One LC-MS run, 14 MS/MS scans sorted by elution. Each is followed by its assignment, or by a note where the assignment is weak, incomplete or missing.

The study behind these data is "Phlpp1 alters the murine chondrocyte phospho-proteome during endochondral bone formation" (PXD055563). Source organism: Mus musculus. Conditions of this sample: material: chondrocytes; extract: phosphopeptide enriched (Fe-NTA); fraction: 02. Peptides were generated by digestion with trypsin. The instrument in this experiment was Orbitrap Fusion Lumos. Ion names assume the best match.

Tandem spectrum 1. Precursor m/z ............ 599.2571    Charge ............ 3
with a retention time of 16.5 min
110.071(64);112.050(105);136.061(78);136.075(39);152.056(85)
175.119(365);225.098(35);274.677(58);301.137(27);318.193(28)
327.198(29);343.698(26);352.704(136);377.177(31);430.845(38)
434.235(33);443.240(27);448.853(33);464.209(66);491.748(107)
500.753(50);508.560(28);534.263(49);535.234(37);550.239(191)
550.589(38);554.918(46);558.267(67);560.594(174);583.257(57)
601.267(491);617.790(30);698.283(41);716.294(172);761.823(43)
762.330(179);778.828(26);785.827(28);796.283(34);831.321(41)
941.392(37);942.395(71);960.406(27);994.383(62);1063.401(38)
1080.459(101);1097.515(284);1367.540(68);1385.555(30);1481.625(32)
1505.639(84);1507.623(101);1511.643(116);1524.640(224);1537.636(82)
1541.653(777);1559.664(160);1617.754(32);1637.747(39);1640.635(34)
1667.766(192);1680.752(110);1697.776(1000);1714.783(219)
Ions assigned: 175.119 is y(1) | 377.177 is y(3) | 464.209 is y(4) | 601.267 is y(5) | 301.137 is y(5)++ | 716.294 is y(6) | 831.321 is y(7) | 994.383 is y(8) | 274.677 is b(2)++ | 318.193 is b(3)++ | 1080.459 is b(6) | 583.257 is y(5)-H2O | 698.283 is y(6)-H2O | 1063.401 is y(9)-H3PO4 | 352.704 is b(4)-H3PO4++ | 434.235 is b(5)-H3PO4++ | 491.748 is b(6)-H3PO4++ | 1097.515 is b(7)-H3PO4 | 617.790 is b(8)-H3PO4++ | 762.330 is b(11)-H3PO4++ | 110.071 is imm(H) | 136.075 is imm(Y)
Shortlist:
1. [TMTpro]-SRSS[Phospho]YDDHSSDR (very likely)
Elemental formula: C62[13C]7H108N21[15N]2O31P; Calculated mass: 1794.7495 Da; Residues the ladder does not order: S1-R2, S10-D11

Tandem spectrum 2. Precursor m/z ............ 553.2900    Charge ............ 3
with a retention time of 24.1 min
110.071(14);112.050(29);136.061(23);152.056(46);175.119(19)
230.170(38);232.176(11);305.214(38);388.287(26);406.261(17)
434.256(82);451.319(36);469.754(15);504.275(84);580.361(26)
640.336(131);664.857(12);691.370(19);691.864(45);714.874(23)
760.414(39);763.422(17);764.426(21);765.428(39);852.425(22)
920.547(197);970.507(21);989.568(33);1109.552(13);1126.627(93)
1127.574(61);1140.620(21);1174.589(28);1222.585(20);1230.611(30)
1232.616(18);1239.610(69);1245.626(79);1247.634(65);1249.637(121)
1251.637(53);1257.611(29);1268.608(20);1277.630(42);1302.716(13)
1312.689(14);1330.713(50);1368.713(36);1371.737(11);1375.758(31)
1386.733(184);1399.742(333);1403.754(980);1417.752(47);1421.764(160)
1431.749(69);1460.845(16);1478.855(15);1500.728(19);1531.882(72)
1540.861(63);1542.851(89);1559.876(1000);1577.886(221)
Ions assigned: 451.319 is y(1) | 580.361 is y(2) | 920.547 is y(5) | 434.256 is b(1) | 989.568 is y(6)-H3PO4 | 1126.627 is y(7)-H3PO4 | 640.336 is b(3)-H3PO4 | 1109.552 is b(7)-H3PO4 | 406.261 is a(1) | 110.071 is imm(H) | 305.214 is intact tag
Shortlist:
1. [TMTpro]-EHS[Phospho]PSREK[TMTpro] (very likely)
Elemental formula: C55[13C]14H115N16[15N]4O24P; Calculated mass: 1656.8482 Da; Protein match: Pre-mRNA-splicing factor 38B (Prpf38b, Q80SY5); Protein positions: 485-492; Residues the ladder does not order: H2-S3, P4-R6

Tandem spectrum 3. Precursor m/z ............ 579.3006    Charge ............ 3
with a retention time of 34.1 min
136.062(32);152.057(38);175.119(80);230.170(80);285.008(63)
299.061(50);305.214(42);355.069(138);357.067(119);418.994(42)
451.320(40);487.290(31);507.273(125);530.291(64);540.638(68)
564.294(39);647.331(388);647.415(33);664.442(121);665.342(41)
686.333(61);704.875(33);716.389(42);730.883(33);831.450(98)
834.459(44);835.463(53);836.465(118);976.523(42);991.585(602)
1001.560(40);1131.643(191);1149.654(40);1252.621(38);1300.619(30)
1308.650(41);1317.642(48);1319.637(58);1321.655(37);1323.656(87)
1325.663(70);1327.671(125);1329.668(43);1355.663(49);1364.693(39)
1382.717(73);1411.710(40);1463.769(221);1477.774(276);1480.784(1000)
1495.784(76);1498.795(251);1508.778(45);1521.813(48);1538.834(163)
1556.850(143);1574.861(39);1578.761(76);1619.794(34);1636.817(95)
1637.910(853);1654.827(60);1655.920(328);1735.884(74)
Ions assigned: 175.119 is y(1) | 664.442 is y(3) | 991.585 is y(6) | 507.273 is b(2) | 564.294 is b(3) | 647.415 is y(3)-NH3 | 487.290 is y(6)-H2O++ | 1131.643 is y(8)-H3PO4 | 647.331 is b(4)-H3PO4 | 1735.884 is p | 305.214 is intact tag
Shortlist:
1. [TMTpro]-SDGT[Phospho]PTEGK[TMTpro]R (very likely)
2. [TMTpro]-SDGTPT[Phospho]EGK[TMTpro]R (long shot)
The site of the modification is ambiguous.
Elemental formula: C57[13C]14H121N16[15N]4O27P; Calculated mass: 1734.8799 Da; Protein match: THO complex subunit 5 homolog (Thoc5, Q8BKT7); Protein positions: 16-25; Residues the ladder does not order: S1-D2, P5-E7, G8-K9

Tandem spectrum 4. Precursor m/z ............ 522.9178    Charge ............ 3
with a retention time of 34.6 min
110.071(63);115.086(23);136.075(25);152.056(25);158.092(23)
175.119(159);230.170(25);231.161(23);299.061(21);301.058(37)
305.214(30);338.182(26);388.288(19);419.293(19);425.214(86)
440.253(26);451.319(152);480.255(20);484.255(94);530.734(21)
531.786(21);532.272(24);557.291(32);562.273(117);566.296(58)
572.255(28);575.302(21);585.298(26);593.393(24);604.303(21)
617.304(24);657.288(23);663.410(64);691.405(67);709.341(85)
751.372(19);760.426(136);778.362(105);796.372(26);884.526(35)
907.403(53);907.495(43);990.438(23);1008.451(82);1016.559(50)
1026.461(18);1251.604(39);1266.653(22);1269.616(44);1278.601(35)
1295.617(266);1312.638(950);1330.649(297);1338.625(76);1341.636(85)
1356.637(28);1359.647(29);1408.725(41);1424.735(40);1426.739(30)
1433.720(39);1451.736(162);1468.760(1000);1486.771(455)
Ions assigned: 175.119 is y(1) | 338.182 is y(2) | 425.214 is y(3) | 562.273 is y(4) | 709.341 is y(5) | 231.161 is b(1)++ | 691.405 is b(3) | 158.092 is y(1)-NH3 | 778.362 is y(6)-H3PO4 | 907.403 is y(7)-H3PO4 | 1008.451 is y(8)-H3PO4 | 760.426 is b(4)-H3PO4 | 907.495 is b(5)-H3PO4 | 566.296 is b(7)-H3PO4++ | 663.410 is a(3) | 110.071 is imm(H) | 136.075 is imm(Y) | 305.214 is intact tag
Shortlist:
1. [TMTpro]-RTES[Phospho]FHSYR (near certain)
Elemental formula: C59[13C]7H101N18[15N]2O22P; Calculated mass: 1565.7312 Da; Protein match: BTB/POZ domain-containing protein KCTD3 (Kctd3, Q8BFX3); Protein positions: 662-670; Residues the ladder does not order: T2-E3

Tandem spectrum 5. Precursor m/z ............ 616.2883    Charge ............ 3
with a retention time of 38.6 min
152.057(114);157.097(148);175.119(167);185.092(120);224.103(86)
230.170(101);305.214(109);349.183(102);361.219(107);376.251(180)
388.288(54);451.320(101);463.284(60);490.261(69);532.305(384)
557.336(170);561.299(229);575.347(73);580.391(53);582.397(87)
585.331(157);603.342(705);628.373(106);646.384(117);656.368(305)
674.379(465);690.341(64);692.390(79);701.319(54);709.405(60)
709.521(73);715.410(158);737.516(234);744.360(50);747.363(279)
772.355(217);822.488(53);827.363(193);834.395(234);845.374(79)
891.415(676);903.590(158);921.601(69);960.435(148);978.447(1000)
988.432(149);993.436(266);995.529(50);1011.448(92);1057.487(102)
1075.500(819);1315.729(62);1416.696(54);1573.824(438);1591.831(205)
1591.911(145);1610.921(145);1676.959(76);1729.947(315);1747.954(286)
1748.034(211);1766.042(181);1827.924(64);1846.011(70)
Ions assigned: 175.119 is y(1) | 361.219 is y(3) | 490.261 is y(4) | 561.299 is y(5) | 690.341 is y(6) | 747.363 is y(7) | 834.395 is y(8) | 891.415 is y(9) | 978.447 is y(10) | 1075.500 is y(11) | 376.251 is b(1) | 463.284 is b(2) | 701.319 is b(4) | 772.355 is b(5) | 960.435 is y(10)-H2O | 1057.487 is y(11)-H2O | 532.305 is b(3)-H3PO4 | 603.342 is b(4)-H3PO4 | 674.379 is b(5)-H3PO4 | 744.360 is a(5) | 157.097 is internal PS-CO | 185.092 is internal PS | 305.214 is intact tag
Shortlist:
1. [TMTpro]-ASS[Phospho]AAPSGSGEAESVR (very likely)
Elemental formula: C65[13C]7H121N20[15N]2O32P; Calculated mass: 1845.8430 Da; Protein match: Pantothenate kinase 2, mitochondrial (Pank2, Q7M753); Protein positions: 54-69; Residues the ladder does not order: S3-A4, S14-V15

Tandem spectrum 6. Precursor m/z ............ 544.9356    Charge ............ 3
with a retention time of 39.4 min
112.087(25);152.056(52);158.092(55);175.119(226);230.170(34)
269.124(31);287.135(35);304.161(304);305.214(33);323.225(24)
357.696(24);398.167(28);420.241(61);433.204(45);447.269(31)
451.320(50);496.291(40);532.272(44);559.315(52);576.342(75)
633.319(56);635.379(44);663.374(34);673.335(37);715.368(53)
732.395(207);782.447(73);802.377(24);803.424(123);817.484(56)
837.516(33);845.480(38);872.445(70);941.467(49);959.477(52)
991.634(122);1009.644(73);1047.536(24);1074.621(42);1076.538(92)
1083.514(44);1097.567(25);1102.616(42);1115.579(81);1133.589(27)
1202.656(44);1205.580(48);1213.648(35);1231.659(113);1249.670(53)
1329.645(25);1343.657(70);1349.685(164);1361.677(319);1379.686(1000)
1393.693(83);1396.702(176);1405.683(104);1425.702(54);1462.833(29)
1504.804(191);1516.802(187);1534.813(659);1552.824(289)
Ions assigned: 175.119 is y(1) | 304.161 is y(2) | 433.204 is y(3) | 532.272 is y(4) | 633.319 is y(5) | 803.424 is y(7) | 420.241 is b(1) | 576.342 is b(2) | 663.374 is b(3) | 1329.645 is b(9) | 158.092 is y(1)-NH3 | 287.135 is y(2)-NH3 | 872.445 is y(8)-H3PO4 | 959.477 is y(9)-H3PO4 | 1115.579 is y(10)-H3PO4 | 559.315 is b(2)-NH3 | 732.395 is b(4)-H3PO4 | 845.480 is b(5)-H3PO4 | 1083.514 is b(7)-H2O | 1102.616 is b(8)-H3PO4 | 1231.659 is b(9)-H3PO4 | 635.379 is a(3) | 112.087 is imm(R-NH3) | 305.214 is intact tag
Shortlist:
1. [TMTpro]-DRSS[Phospho]IGTVEER (near certain)
Elemental formula: C57[13C]7H111N18[15N]2O27P; Calculated mass: 1631.7841 Da; Protein match: Sesquipedalian-2 (Pheta2, Q14B98); Protein positions: 178-188; Residues the ladder does not order: I5-G6

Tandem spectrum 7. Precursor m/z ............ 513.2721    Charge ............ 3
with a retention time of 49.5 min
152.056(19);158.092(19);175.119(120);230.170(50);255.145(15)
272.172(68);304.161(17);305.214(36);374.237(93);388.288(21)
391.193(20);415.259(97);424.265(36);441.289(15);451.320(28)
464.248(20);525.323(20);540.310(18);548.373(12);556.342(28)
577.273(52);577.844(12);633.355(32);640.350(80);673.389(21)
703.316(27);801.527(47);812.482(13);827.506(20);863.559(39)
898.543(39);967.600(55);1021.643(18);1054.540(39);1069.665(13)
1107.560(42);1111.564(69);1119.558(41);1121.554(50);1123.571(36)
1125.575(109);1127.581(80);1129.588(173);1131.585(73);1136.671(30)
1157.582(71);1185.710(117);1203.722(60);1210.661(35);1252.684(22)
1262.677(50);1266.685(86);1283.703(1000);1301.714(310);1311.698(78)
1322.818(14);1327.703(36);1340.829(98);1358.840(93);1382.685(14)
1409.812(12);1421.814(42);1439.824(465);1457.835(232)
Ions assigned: 175.119 is y(1) | 304.161 is y(2) | 391.193 is y(3) | 577.273 is y(4) | 158.092 is y(1)-NH3 | 703.316 is y(6)-H3PO4 | 863.559 is b(3)-H3PO4 | 1129.588 is b(4)-H2O | 525.323 is b(4)-H3PO4++ | 1136.671 is b(5)-H3PO4 | 633.355 is b(6)-H3PO4++ | 305.214 is intact tag
Shortlist:
1. [TMTpro]-K[TMTpro]GS[Phospho]WSER (very likely)
Elemental formula: C52[13C]14H107N14[15N]4O21P; Calculated mass: 1536.7947 Da; Protein match: Dedicator of cytokinesis protein 7 (Dock7, Q8R1A4); Protein positions: 430-436; Residues the ladder does not order: K1-S3

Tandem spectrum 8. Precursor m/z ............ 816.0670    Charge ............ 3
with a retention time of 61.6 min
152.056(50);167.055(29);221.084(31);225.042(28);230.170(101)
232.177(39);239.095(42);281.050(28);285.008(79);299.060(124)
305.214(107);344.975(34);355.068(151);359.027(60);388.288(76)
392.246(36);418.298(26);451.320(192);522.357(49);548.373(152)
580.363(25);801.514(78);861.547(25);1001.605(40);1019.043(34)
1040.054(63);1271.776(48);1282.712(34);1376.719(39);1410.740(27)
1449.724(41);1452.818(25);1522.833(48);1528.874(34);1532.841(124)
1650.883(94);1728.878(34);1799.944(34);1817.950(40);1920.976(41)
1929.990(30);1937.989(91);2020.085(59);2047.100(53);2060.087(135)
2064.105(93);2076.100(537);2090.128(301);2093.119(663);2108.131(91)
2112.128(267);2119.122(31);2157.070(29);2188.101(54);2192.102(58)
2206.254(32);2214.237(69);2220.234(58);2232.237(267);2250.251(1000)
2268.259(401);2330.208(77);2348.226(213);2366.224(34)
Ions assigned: 451.320 is y(1) | 522.357 is y(2) | 1282.712 is y(8) | 392.246 is b(1) | 801.514 is y(5)-H3PO4 | 1271.776 is y(9)-H3PO4 | 1528.874 is y(11)-H3PO4 | 1449.724 is b(11)-H3PO4 | 305.214 is intact tag
Shortlist:
1. [TMTpro]-SS[Phospho]SSSQESLNRPLS[Phospho]AK[TMTpro] (long shot)
2. [TMTpro]-SSS[Phospho]SSQESLNRPLS[Phospho]AK[TMTpro] (long shot)
3. [TMTpro]-SSSSS[Phospho]QESLNRPLS[Phospho]AK[TMTpro] (long shot)
4. [TMTpro]-SSSS[Phospho]SQESLNRPLS[Phospho]AK[TMTpro] (long shot)
The site of the modification is ambiguous.
Protein match: CLIP-associating protein 1 (Clasp1, Q80TV8); Protein positions: 555-570

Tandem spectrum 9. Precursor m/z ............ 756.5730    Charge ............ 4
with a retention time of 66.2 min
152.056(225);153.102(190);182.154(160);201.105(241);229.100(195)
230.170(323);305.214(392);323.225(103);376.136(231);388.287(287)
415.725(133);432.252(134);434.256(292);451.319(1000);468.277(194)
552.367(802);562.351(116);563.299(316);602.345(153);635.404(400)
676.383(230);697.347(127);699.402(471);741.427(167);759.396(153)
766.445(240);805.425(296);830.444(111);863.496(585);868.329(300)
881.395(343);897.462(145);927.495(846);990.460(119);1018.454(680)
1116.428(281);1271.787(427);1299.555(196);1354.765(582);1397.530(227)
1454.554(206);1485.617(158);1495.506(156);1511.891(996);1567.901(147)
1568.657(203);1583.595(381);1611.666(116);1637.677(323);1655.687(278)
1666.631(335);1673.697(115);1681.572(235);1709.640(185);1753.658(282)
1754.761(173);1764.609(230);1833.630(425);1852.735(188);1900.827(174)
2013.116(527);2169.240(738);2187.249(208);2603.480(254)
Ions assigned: 451.319 is y(1) | 552.367 is y(2) | 699.402 is y(3) | 830.444 is y(4) | 415.725 is y(4)++ | 927.495 is y(5) | 468.277 is b(1) | 697.347 is b(4) | 1116.428 is b(7) | 1495.506 is b(10) | 1681.572 is b(12) | 635.404 is y(3)-CH4SO | 766.445 is y(4)-CH4SO | 863.496 is y(5)-CH4SO | 881.395 is b(6)-H3PO4 | 1018.454 is b(7)-H3PO4 | 1397.530 is b(10)-H3PO4 | 1454.554 is b(11)-H3PO4 | 1583.595 is b(12)-H3PO4 | 1764.609 is b(13)-H2O | 376.136 is internal PMM[Oxidation] | 305.214 is intact tag
Shortlist:
1. [TMTpro]-YGGDS[Phospho]DHPS[Phospho]DGETSVQPMM[Oxidation]TK[TMTpro] (very likely)
Elemental formula: C107[13C]14H191N27[15N]4O50P2S2; Calculated mass: 3022.2624 Da; Protein match: Microprocessor complex subunit DGCR8 (Dgcr8, Q9EQM6); Protein positions: 267-287; Residues the ladder does not order: G2-D4, S5-H7, P8-D10, G11-E12, T13-Q16

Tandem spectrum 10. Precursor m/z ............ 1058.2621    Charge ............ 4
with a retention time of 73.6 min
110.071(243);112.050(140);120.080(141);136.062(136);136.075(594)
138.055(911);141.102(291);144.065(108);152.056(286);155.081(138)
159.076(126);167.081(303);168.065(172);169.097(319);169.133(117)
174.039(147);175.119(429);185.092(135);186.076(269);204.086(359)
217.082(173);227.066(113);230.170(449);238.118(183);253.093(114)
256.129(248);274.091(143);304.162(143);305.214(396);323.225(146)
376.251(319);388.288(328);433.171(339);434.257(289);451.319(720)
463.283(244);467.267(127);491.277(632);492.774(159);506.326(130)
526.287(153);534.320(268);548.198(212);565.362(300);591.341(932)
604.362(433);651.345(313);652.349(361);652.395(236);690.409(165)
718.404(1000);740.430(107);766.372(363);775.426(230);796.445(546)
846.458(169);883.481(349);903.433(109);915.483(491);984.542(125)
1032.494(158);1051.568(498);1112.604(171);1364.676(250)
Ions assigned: 451.319 is y(1) | 565.362 is y(2) | 652.395 is y(3) | 796.445 is y(5) | 883.481 is y(6) | 1051.568 is y(8) | 526.287 is y(8)++ | 376.251 is b(1) | 463.283 is b(2) | 534.320 is b(3) | 591.341 is b(4) | 775.426 is b(6) | 846.458 is b(7) | 915.483 is b(8)-H3PO4 | 506.326 is a(3) | 238.118 is internal PSA-H2O | 256.129 is internal PSA | 305.214 is intact tag
Shortlist:
1. [TMTpro]-ASAGPSAS[Phospho]PVPSAPSS[Phospho]PRPAAALPASESTDPASGSSNK[TMTpro] (long shot)
2. [TMTpro]-ASAGPSAS[Phospho]PVPS[Phospho]APSSPRPAAALPASESTDPASGSSNK[TMTpro] (long shot)
3. [TMTpro]-ASAGPSAS[Phospho]PVPSAPSSPRPAAALPASES[Phospho]TDPASGSSNK[TMTpro] (long shot)
4. [TMTpro]-ASAGPSAS[Phospho]PVPSAPS[Phospho]SPRPAAALPASESTDPASGSSNK[TMTpro] (long shot)
The site of the modification is ambiguous.

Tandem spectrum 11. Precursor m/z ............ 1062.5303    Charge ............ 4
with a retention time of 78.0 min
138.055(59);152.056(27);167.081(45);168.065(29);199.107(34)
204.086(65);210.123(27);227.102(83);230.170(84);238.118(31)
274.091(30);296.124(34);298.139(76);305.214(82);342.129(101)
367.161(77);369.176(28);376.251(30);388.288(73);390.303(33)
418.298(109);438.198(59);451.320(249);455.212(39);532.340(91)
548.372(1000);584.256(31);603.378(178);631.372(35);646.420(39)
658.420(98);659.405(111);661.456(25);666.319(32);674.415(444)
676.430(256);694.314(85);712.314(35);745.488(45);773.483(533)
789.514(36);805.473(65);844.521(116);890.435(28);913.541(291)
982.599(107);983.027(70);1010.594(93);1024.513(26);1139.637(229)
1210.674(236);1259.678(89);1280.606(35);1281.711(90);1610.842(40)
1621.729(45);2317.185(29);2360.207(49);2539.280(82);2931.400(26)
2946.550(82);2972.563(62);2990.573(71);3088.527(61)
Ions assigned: 451.320 is y(1) | 548.372 is y(2) | 676.430 is y(3) | 805.473 is y(4) | 1259.678 is y(8) | 2539.280 is y(21) | 418.298 is b(1) | 532.340 is b(2) | 603.378 is b(3) | 674.415 is b(4) | 773.483 is b(5) | 844.521 is b(6) | 658.420 is y(3)-H2O | 659.405 is y(3)-NH3 | 913.541 is b(7)-H3PO4 | 1010.594 is b(8)-H3PO4 | 1139.637 is b(9)-H3PO4 | 1210.674 is b(10)-H3PO4 | 1281.711 is b(11)-H3PO4 | 1610.842 is b(14)-H3PO4 | 390.303 is a(1) | 646.420 is a(4) | 745.488 is a(5) | 199.107 is internal TP | 227.102 is internal PE | 298.139 is internal PEA | 342.129 is internal PED | 369.176 is internal PEAA | 455.212 is internal PEDL | 584.256 is internal PEDLE | 712.314 is internal PEDLEQ | 305.214 is intact tag
Shortlist:
1. [TMTpro]-INAAVAS[Phospho]PEAASNQPEAASTHPVTTSTPEDLEQPK[TMTpro] (near certain)
Elemental formula: C166[13C]14H291N44[15N]4O67P; Calculated mass: 4246.0928 Da; Protein match: Protein PML (Pml, Q60953); Protein positions: 398-432; Residues the ladder does not order: S7-Q14, P15-T27, P28-L31

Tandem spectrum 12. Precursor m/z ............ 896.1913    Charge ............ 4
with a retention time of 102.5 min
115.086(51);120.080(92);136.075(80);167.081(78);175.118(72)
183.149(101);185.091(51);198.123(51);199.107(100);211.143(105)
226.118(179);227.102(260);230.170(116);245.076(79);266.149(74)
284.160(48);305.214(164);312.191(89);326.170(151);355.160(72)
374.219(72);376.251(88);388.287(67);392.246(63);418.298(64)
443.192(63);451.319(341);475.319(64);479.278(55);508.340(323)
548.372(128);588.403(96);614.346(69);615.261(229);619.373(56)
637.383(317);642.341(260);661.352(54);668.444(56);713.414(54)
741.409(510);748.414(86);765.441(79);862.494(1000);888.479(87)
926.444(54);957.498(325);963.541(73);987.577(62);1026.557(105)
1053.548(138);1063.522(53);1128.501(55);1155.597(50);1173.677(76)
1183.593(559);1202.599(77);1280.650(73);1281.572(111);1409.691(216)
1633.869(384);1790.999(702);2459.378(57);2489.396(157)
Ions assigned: 451.319 is y(1) | 508.340 is y(2) | 637.383 is y(3) | 765.441 is y(4) | 862.494 is y(5) | 963.541 is y(6) | 1173.677 is y(8) | 392.246 is b(1) | 479.278 is b(2) | 642.341 is b(3) | 741.409 is b(4) | 888.479 is b(5) | 1281.572 is b(8) | 619.373 is y(3)-H2O | 748.414 is y(4)-NH3 | 374.219 is y(4)-H2O++ | 957.498 is b(6)-H3PO4 | 1183.593 is b(8)-H3PO4 | 1280.650 is b(9)-H3PO4 | 1409.691 is b(10)-H3PO4 | 614.346 is a(3) | 713.414 is a(4) | 167.081 is internal PS-H2O | 183.149 is internal PL-CO | 185.091 is internal PS | 198.123 is internal PQ-CO | 199.107 is internal TP | 211.143 is internal PL | 226.118 is internal PQ | 227.102 is internal PE | 245.076 is internal ED | 266.149 is internal PSV-H2O | 284.160 is internal PSV | 312.191 is internal PLT | 326.170 is internal PEV | 355.160 is internal PQE | 615.261 is internal PSVSED | 120.080 is imm(F) | 136.075 is imm(Y) | 305.214 is intact tag
Shortlist:
1. [TMTpro]-SSYVFS[Phospho]PEPEVSTPSVSEDPLTPQEGK[TMTpro] (near certain)
Elemental formula: C143[13C]14H244N31[15N]4O57P; Calculated mass: 3580.7359 Da; Residues the ladder does not order: S6-E8, P9-D19, P20-L21

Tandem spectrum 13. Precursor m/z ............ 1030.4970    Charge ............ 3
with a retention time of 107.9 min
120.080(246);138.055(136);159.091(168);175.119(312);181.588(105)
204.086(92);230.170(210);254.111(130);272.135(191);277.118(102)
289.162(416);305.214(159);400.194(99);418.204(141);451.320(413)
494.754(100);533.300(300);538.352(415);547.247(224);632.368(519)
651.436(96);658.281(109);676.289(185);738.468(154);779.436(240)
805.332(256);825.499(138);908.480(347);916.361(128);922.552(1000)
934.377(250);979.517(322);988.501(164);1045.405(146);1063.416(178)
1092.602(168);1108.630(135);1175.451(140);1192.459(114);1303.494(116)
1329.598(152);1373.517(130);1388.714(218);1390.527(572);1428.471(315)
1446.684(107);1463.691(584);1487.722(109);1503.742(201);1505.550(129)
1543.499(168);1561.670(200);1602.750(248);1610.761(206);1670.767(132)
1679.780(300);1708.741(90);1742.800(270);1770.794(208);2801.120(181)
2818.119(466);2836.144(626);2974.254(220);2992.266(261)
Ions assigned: 451.320 is y(1) | 538.352 is y(2) | 651.436 is y(3) | 738.468 is y(4) | 825.499 is y(5) | 922.552 is y(6) | 1108.630 is y(7) | 1561.670 is b(11) | 1708.741 is b(12) | 988.501 is b(6)-H3PO4 | 494.754 is b(6)-H3PO4++ | 1463.691 is b(11)-H3PO4 | 1610.761 is b(12)-H3PO4 | 1770.794 is b(13)-H3PO4 | 120.080 is imm(F) | 159.091 is imm(W) | 305.214 is intact tag
Shortlist:
1. [TMTpro]-RIS[Phospho]DDDTATSDFC[Carbamidomethyl]LWPSSLSK[TMTpro] (very likely)
Elemental formula: C118[13C]14H208N29[15N]4O47PS; Calculated mass: 3088.4710 Da; Protein match: Runt-related transcription factor 2 (Runx2, Q08775); Protein positions: 424-444; Residues the ladder does not order: R1-D11, C13-L14

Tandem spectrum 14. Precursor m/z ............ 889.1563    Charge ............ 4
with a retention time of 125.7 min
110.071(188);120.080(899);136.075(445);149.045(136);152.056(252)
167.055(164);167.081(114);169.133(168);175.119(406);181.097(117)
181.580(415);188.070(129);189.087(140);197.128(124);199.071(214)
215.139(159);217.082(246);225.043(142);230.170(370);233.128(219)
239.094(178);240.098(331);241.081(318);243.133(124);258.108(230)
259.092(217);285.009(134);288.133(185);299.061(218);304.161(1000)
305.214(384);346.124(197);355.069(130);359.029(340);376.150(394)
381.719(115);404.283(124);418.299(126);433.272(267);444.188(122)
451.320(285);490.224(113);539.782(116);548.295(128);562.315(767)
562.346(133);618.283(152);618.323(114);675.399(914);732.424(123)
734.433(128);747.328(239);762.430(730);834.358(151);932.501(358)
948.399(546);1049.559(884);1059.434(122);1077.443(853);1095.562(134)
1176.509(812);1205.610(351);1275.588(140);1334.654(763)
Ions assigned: 175.119 is y(1) | 304.161 is y(2) | 490.224 is y(4) | 618.283 is y(5) | 747.328 is y(6) | 834.358 is y(7) | 948.399 is y(8) | 1077.443 is y(9) | 1176.509 is y(10) | 1275.588 is y(11) | 433.272 is b(1) | 562.315 is b(2) | 675.399 is b(3) | 762.430 is b(4) | 1059.434 is y(9)-H2O | 932.501 is b(6)-H3PO4 | 1095.562 is b(7)-H3PO4 | 734.433 is a(4) | 189.087 is internal SE-CO | 199.071 is internal SE-H2O | 215.139 is internal EL-CO | 217.082 is internal SE | 240.098 is internal QE-H2O | 241.081 is internal EE-H2O | 243.133 is internal EL | 258.108 is internal QE | 259.092 is internal EE | 346.124 is internal SEE | 136.075 is imm(Y) | 305.214 is intact tag
Shortlist:
1. [TMTpro]-QELST[Phospho]SYQELSEELEQVVENSEQADER (toss-up)
2. [TMTpro]-QELSTS[Phospho]YQELSEELEQVVENSEQADER (long shot)
3. [TMTpro]-QELSTSYQELS[Phospho]EELEQVVENSEQADER (long shot)
The site of the modification is ambiguous.
Protein match: Proton-activated chloride channel (Pacc1, Q9D771); Protein positions: 4-30